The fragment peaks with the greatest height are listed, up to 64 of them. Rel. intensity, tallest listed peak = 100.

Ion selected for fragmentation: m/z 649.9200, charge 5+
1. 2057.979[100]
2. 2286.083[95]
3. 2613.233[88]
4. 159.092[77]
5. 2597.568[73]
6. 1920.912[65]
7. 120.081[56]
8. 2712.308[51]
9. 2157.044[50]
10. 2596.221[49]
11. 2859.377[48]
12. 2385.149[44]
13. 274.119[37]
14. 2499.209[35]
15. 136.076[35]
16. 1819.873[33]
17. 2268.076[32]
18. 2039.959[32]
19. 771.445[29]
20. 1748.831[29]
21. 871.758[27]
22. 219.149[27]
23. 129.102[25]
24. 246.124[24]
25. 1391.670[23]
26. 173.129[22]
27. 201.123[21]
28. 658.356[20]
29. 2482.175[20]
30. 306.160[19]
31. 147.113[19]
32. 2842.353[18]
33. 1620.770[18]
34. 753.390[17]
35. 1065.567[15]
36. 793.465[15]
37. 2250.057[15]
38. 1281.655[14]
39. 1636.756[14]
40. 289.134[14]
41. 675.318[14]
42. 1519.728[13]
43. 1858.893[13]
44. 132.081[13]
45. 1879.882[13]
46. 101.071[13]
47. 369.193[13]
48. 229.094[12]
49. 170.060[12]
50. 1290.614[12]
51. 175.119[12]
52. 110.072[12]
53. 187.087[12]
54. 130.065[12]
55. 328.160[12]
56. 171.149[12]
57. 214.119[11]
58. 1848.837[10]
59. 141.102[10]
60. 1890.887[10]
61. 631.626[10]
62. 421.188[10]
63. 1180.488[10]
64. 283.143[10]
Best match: ISWFVNNVEVHTAQTQTHREDYNSTIR
Reliability: low, 50%
Could also be: ISWFVNNVEVHTAQTQTHREDYNSTLR (low, 50%)
The I/L forms fit the peaks equally well.
Measured neutral mass: 3244.564 Da
Marked peaks (top candidate):
1. 2057.979[100] (y17)
2. 2286.083[95] (y19)
3. 2613.233[88] (y22)
4. 159.092[77] (imm W)
5. 2597.568[73] (?)
6. 1920.912[65] (y16)
7. 120.081[56] (imm F)
8. 2712.308[51] (y23)
9. 2157.044[50] (y18)
10. 2596.221[49] (y22-NH3)
11. 2859.377[48] (y24)
12. 2385.149[44] (y20)
13. 274.119[37] (int(SW))
14. 2499.209[35] (y21)
15. 136.076[35] (imm Y)
16. 1819.873[33] (y15)
17. 2268.076[32] (y19-H2O)
18. 2039.959[32] (y17-H2O)
19. 771.445[29] (?)
20. 1748.831[29] (y14)
21. 871.758[27] (y22^3+)
22. 219.149[27] (?)
23. 129.102[25] (?)
24. 246.124[24] (int(SW-CO))
25. 1391.670[23] (y11)
26. 173.129[22] (a2)
27. 201.123[21] (b2)
28. 658.356[20] (?)
29. 2482.175[20] (y21-NH3)
30. 306.160[19] (?)
31. 147.113[19] (?)
32. 2842.353[18] (y24-NH3)
33. 1620.770[18] (y13)
34. 753.390[17] (y6)
35. 1065.567[15] (?)
36. 793.465[15] (?)
37. 2250.057[15] (?)
38. 1281.655[14] (?)
39. 1636.756[14] (?)
40. 289.134[14] (?)
41. 675.318[14] (?)
42. 1519.728[13] (y12)
43. 1858.893[13] (?)
44. 132.081[13] (?)
45. 1879.882[13] (?)
46. 101.071[13] (imm Q)
47. 369.193[13] (b3-H2O)
48. 229.094[12] (int(NN))
49. 170.060[12] (?)
50. 1290.614[12] (y10)
51. 175.119[12] (y1)
52. 110.072[12] (imm H)
53. 187.087[12] (?)
54. 130.065[12] (?)
55. 328.160[12] (int(VNN))
56. 171.149[12] (?)
57. 214.119[11] (int(VN))
58. 1848.837[10] (?)
59. 141.102[10] (?)
60. 1890.887[10] (?)
61. 631.626[10] (?)
62. 421.188[10] (int(SWF))
63. 1180.488[10] (?)
64. 283.143[10] (?)

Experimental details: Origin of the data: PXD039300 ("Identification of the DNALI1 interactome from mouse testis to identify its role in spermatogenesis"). Sample source (organism): Mus musculus. Experimental condition: material: testis; genotype: wild type; treatment: anti-DNALI1 immunoprecipitation; extract: anti-DNALI1 immunoprecipitate; method: Orbitrap Fusion HCD DDA. The enzyme used for digestion was trypsin. Fragments with a clear isotope pattern were recalculated as singly charged ions.